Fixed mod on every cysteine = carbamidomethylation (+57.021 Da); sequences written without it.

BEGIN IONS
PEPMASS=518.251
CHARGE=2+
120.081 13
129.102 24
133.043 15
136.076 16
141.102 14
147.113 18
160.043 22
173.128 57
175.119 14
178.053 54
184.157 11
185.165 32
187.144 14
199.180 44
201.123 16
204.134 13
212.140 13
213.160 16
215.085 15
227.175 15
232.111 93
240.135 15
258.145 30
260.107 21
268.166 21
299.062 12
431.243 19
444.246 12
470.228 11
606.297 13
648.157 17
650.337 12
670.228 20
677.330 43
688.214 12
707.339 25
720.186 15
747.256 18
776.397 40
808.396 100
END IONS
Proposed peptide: CVVAECIGK (0.99)
PTMs: only the fixed ones | Molecular formula: C42H74N12O14S2 | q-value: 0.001 | Source protein: Cullin-associated NEDD8-dissociated protein 2 (Cand2, Q6ZQ73) | Protein positions: 953-961 | Protein's organism: Mus musculus | Measured neutral mass: 1034.487 Da | Stretches of unproven order: C1-V2, E5-I7
Peaks accounted for:
147.113	y1+
204.134	y2+
606.297	y5+
677.330	y6+
776.397	y7+
260.107	b2+
129.102	y1-H2O+
133.043	a1+
232.111	a2+

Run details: In terms of species, the sample is from Mus musculus. Sample details: strain: EGFP-SSC cell line; material: spermatogonial stem cell lysate; treatment: H3K9me2 peptide bait; time: 48 h differentiation co-culture; extract: biotin-streptavidin peptide pull-down, on-bead digest. The peptides result from digestion with trypsin. The mass spectrometer used for acquisition was Orbitrap Fusion Lumos. The peak lists were processed by MaxQuant, which moves fragments of known charge to their 1+ m/z.